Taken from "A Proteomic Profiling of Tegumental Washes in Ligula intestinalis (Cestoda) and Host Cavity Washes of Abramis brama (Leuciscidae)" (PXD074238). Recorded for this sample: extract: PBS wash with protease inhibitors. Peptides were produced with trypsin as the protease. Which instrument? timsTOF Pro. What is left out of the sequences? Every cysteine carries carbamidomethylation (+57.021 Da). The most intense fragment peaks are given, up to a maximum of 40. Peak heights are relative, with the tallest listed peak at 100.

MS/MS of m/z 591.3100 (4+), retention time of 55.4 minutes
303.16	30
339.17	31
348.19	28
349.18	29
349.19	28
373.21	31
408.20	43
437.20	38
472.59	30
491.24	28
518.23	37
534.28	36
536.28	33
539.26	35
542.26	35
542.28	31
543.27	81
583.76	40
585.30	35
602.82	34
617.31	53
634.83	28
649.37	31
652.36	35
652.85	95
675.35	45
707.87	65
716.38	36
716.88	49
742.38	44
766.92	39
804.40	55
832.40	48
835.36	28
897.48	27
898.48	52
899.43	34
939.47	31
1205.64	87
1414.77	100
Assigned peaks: 348.19 y4, 542.26 y6 +GH, 897.48 y9 +ELL, 602.82 y12^2+ +GLH, 652.36 y13^2+ +V, 716.38 y14^2+ +Q, 832.40 b7, 1414.77 y14-17, 707.87 y14-17^2+, 539.26 b5-17, 804.40 a7, 716.88 y14^2+ iso1
Match: WKGPSFEVQVGLHELLGHGSGK (fairly high)
Modifications: none; Molecular formula: C108H164N30O30; Error: -5.1 ppm; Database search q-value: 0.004; Measured neutral mass: 2361.211 Da